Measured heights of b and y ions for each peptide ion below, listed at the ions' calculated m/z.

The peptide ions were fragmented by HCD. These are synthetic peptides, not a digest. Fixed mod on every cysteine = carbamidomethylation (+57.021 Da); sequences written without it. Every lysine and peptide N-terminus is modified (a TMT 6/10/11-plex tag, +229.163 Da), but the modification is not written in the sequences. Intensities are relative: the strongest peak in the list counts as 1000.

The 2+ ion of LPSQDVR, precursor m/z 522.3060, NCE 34
175.119 (100) = y1
274.187 (1000) = y2
343.254 (280) = b1
527.339 (20) = b3
655.398 (20) = b4
701.358 (170) = y6
770.425 (520) = b5
869.493 (20) = b6

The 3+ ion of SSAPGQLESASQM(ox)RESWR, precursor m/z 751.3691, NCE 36
175.119 (533) = y1
317.202 (133) = b1
361.198 (67) = y2
367.191 (67) = y5++
404.234 (267) = b2
448.230 (267) = y3
475.271 (1000) = b3
577.273 (133) = y4
627.288 (67) = y10++
629.346 (267) = b5
757.404 (800) = b6
870.488 (200) = b7
889.418 (67) = y15++
999.531 (200) = b8
1039.494 (67) = b17++
1086.563 (67) = b9

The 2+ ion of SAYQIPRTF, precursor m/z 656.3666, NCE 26
166.086 (30) = y1
267.134 (70) = y2
317.202 (160) = b1
388.239 (140) = b2
520.288 (280) = y4
523.303 (700) = b7++
551.303 (140) = b3
573.827 (320) = b8++
633.372 (130) = y5
679.361 (530) = b4
761.430 (150) = y6
792.445 (1000) = b5
924.494 (180) = y7
995.531 (210) = y8

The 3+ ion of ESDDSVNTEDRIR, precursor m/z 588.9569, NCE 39
175.119 (680) = y1
222.656 (1000) = y3++
280.169 (390) = y4++
288.203 (170) = y2
344.690 (30) = y5++
359.213 (210) = b1
395.214 (130) = y6++
444.304 (200) = y3
446.245 (80) = b2
452.236 (130) = y7++
501.770 (80) = y8++
545.286 (940) = y9++
559.331 (60) = y4
561.272 (400) = b3
602.799 (380) = y10++
660.313 (30) = y11++
676.299 (930) = b4
688.374 (50) = y5
703.829 (170) = y12++
739.334 (210) = b11++
763.331 (730) = b5
789.421 (50) = y6
795.876 (110) = b12++
862.399 (160) = b6
903.464 (50) = y7
976.442 (70) = b7
1206.532 (20) = b9
1321.559 (50) = b10

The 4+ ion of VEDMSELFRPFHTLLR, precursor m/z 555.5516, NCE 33
175.119 (100) = y1
288.203 (40) = y2
320.200 (40) = y5++
329.239 (60) = b1
401.287 (90) = y3
433.928 (40) = y10+++
442.261 (20) = y7++
458.281 (130) = b2
476.942 (20) = y11+++
502.335 (290) = y4
505.953 (50) = y12+++
520.312 (60) = y8++
549.633 (10) = y13+++
573.308 (1000) = b3
593.846 (450) = y9++
606.973 (30) = b13+++
639.394 (30) = y5
650.388 (560) = y10++
668.842 (30) = b9++
704.349 (290) = b4
714.909 (400) = y11++
758.425 (570) = y12++
790.903 (270) = b11++
791.381 (300) = b5
823.945 (30) = y13++
859.432 (20) = b12++
881.459 (10) = y14++
883.515 (70) = y7
920.423 (120) = b6
945.980 (20) = y15++
1033.507 (10) = b7

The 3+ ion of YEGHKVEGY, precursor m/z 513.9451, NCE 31
182.081 (182) = y1
239.103 (117) = y2
358.682 (753) = b4++
368.145 (39) = y3
393.234 (39) = b1
467.214 (26) = y4
481.269 (39) = y6++
509.780 (52) = y7++
522.276 (208) = b2
537.311 (1000) = b5++
574.301 (26) = y8++
579.298 (558) = b3
586.845 (390) = b6++
651.366 (234) = b7++
679.877 (169) = b8++
716.357 (52) = b4
824.472 (208) = y5

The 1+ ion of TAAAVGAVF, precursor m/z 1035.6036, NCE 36
331.218 (260) = b1
402.255 (470) = b2
473.292 (960) = b3
544.329 (1000) = b4
643.398 (260) = b5
700.419 (400) = b6
771.456 (190) = b7
870.525 (30) = b8